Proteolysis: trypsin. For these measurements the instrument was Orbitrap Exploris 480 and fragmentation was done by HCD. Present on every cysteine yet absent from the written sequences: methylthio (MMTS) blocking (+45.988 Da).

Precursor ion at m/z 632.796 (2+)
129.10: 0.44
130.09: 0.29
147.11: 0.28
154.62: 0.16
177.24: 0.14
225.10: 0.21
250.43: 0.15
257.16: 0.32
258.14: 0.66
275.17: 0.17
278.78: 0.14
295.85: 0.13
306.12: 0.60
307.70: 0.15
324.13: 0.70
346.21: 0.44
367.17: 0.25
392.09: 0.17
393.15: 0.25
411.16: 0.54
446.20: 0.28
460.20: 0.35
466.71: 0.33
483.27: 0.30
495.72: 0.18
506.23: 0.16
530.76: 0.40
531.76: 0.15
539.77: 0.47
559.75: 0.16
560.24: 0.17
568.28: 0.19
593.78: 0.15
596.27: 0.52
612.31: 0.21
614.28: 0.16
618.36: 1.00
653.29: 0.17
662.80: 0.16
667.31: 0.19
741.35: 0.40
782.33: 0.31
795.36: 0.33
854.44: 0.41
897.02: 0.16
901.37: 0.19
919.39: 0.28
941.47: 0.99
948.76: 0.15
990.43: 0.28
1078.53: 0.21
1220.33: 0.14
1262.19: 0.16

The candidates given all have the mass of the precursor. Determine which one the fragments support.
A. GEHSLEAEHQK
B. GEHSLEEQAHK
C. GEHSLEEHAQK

Option C.

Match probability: 0.99
Fragment assignments:
* 147.11 = y_1+
* 275.17 = y_2+
* 346.21 = y_3+
* 483.27 = y_4+
* 612.31 = y_5+
* 741.35 = y_6+
* 854.44 = y_7+
* 941.47 = y_8+
* 1078.53 = y_9+
* 539.77 = y_9++
* 324.13 = b_3+
* 411.16 = b_4+
* 653.29 = b_6+
* 782.33 = b_7+
* 919.39 = b_8+
* 460.20 = b_8++
* 990.43 = b_9+
* 495.72 = b_9++
* 559.75 = b_10++
* 129.10 = y_1-H2O+
* 130.09 = y_1-NH3+
* 257.16 = y_2-H2O+
* 258.14 = y_2-NH3+
* 530.76 = y_9-H2O++
* 306.12 = b_3-H2O+
* 393.15 = b_4-H2O+
* 506.23 = b_5-H2O+
* 901.37 = b_8-H2O+
* 225.10 = int(HS)